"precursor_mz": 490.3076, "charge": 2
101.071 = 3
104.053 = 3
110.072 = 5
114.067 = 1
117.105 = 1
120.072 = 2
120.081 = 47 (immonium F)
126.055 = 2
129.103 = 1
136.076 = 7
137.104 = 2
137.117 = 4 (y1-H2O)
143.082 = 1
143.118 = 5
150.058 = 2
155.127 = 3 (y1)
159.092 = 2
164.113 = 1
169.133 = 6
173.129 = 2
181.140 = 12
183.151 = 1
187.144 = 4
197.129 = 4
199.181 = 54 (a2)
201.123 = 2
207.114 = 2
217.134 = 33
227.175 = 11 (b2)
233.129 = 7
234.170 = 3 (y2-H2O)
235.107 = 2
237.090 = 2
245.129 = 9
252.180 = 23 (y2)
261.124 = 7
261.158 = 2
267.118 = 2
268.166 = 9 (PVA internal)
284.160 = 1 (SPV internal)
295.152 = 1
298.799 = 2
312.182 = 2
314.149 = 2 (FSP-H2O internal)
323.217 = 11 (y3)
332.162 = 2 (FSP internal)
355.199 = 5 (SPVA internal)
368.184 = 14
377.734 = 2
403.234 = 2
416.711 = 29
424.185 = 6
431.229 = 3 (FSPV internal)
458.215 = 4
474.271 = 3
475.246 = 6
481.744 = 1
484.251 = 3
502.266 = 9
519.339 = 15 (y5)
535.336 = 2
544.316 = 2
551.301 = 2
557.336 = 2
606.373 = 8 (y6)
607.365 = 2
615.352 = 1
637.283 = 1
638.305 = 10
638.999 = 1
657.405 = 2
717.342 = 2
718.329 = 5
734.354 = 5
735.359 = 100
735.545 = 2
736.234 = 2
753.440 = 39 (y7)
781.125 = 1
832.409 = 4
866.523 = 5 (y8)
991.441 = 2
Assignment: IIFSPVAPK[+8.0142] (confidence 0.99)
Intensity explained: 40%
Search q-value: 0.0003
Protein match: UDP-N-acetylglucosamine--peptide N-acetylglucosaminyltransferase 110 kDa subunit (OGT, O15294)
Position in protein: 900-908
Species: Homo sapiens

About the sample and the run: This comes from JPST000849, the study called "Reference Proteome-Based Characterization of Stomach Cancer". Sample: Homo sapiens. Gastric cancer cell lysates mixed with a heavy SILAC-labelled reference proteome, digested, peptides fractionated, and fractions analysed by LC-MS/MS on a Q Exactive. Experimental condition: strain: SNU-1; material: cells; health: stomach cancer; fraction: fraction 7. The peptides result from digestion with trypsin. Measured on Q Exactive (HCD).